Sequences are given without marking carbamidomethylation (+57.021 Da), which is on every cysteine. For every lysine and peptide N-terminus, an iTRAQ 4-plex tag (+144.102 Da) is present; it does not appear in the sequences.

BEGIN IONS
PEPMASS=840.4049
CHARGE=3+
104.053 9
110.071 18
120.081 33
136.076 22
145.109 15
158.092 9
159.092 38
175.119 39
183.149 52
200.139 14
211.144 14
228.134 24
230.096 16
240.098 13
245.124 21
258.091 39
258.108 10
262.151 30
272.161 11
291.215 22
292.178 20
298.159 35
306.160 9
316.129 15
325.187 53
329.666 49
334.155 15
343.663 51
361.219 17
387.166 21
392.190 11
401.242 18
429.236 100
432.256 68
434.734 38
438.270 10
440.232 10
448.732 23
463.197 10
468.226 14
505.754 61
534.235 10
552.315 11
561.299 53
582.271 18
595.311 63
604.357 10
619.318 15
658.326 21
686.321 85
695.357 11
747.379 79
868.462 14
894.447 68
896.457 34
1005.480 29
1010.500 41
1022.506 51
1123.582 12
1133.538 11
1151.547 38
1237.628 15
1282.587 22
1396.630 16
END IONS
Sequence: FHPCPINLNMEQFWEAVSR (0.99)
PTMs: only the fixed ones; Formula: C111[13C]3H167N30[15N]O30S2; Precursor error: -3.1 ppm; Share of listed intensity explained: 86%; Backbone bonds with an ion: 17 of 18; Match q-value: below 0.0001; Species: Mus musculus; Neutral mass: 2518.193 Da; Stretches of unproven order: P3-C4
Fragment assignments: 175.119 = y1, 262.151 = y2, 361.219 = y3, 432.256 = y4, 561.299 = y5, 747.379 = y6, 894.447 = y7, 1022.506 = y8, 1151.547 = y9, 1282.587 = y10, 1396.630 = y11, 292.178 = b1, 429.236 = b2, 686.321 = b4, 343.663 = b4++, 392.190 = b5++, 896.457 = b6, 448.732 = b6++, 1010.500 = b7, 505.754 = b7++, 1123.582 = b8, 1237.628 = b9, 619.318 = b9++, 158.092 = y1-NH3, 245.124 = y2-NH3, 1005.480 = y8-NH3, 1133.538 = y9-H2O, 401.242 = a2, 658.326 = a4, 868.462 = a6, 183.149 = internal-PI-CO, 200.139 = internal-IN-CO, 211.144 = internal-PI, 228.134 = internal-IN, 230.096 = internal-PC-CO, 240.098 = internal-EQ-H2O, 258.091 = internal-PC, 258.108 = internal-EQ, 306.160 = internal-FW-CO, 316.129 = internal-WE, 325.187 = internal-PIN, 334.155 = internal-FW, 387.166 = internal-WEA, 438.270 = internal-PINL, 463.197 = internal-FWE, 468.226 = internal-PCPI, 534.235 = internal-FWEA, 552.315 = internal-PINLN, 582.271 = internal-PCPIN, 695.357 = internal-PCPINL, 104.053 = imm(M), 110.071 = imm(H), 120.081 = imm(F), 159.092 = imm(W), 145.109 = whole tag

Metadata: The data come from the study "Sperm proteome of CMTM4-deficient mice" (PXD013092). The sample material stems from Mus musculus. Proteins were digested with trypsin. Data acquired on Q Exactive.